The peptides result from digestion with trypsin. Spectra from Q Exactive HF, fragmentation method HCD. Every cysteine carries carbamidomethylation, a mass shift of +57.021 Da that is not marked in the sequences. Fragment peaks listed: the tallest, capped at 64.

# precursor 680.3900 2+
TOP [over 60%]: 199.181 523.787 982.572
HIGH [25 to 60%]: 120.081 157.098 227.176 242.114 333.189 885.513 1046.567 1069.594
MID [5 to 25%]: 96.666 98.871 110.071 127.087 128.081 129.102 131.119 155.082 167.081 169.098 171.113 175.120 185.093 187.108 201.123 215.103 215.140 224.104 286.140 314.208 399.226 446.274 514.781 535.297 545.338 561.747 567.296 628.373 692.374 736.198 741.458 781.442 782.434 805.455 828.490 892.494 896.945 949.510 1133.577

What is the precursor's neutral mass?
1358.765 Da; that is (m/z − 1.00728) times 2.

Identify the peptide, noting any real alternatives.
LLSPGSLM[+15.9949]VLSAR (0.99)

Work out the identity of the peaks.
175.120 -> y(1), 333.189 -> y(3), 446.274 -> y(4), 545.338 -> y(5), 692.374 -> y(6), 805.455 -> y(7), 892.494 -> y(8), 949.510 -> y(9), 1046.567 -> y(10), 523.787 -> y(10)++, 567.296 -> y(11)++, 227.176 -> b(2), 314.208 -> b(3), 628.373 -> y(6)-CH4SO, 741.458 -> y(7)-CH4SO, 828.490 -> y(8)-CH4SO, 885.513 -> y(9)-CH4SO, 982.572 -> y(10)-CH4SO, 514.781 -> y(10)-H2O++, 1069.594 -> y(11)-CH4SO, 199.181 -> a(2), 127.087 -> PG-CO internal, 155.082 -> PG internal, 157.098 -> SP-CO internal, 167.081 -> SP-H2O internal, 185.093 -> SP internal, 201.123 -> LS internal, 224.104 -> SPG-H2O internal, 242.114 -> SPG internal

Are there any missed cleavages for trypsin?
Missed cleavages: none.